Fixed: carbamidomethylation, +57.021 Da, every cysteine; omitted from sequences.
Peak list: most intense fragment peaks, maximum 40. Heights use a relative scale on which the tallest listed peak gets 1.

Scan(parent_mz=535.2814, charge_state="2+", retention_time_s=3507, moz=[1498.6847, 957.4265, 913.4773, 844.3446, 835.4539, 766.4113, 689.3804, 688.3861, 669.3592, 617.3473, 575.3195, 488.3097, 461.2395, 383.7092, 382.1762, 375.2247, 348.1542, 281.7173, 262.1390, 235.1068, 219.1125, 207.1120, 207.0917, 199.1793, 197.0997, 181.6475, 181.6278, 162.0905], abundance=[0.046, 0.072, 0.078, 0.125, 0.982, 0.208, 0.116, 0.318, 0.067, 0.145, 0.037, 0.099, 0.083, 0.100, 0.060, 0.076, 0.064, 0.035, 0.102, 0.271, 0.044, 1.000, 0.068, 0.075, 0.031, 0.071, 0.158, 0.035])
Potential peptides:
* SFFAELLDK: near certain
Modified residues: none
Error: -0.9 ppm
Share of listed intensity explained: 71%
Taxon: Saccharomyces cerevisiae
Peptide ends: one end was not made by the enzyme
Explained peaks: 207.11: a2, 835.45: y7, 688.39: y6, 235.11: b2, 617.35: y5, 262.14: y2, 488.31: y4, 461.24: int FAEL, 375.22: y3, 348.15: int FAE, 382.18: b3, 219.11: int FA

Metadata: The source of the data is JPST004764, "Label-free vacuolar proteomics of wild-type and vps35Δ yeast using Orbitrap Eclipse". In terms of species, the sample is from Saccharomyces cerevisiae. Recorded for this sample: strain: BY4741; material: isolated vacuoles; genotype: wild type; time: stationary phase. Protein digestion was performed with trypsin. MS2 spectra: HCD, acquired on Orbitrap Eclipse.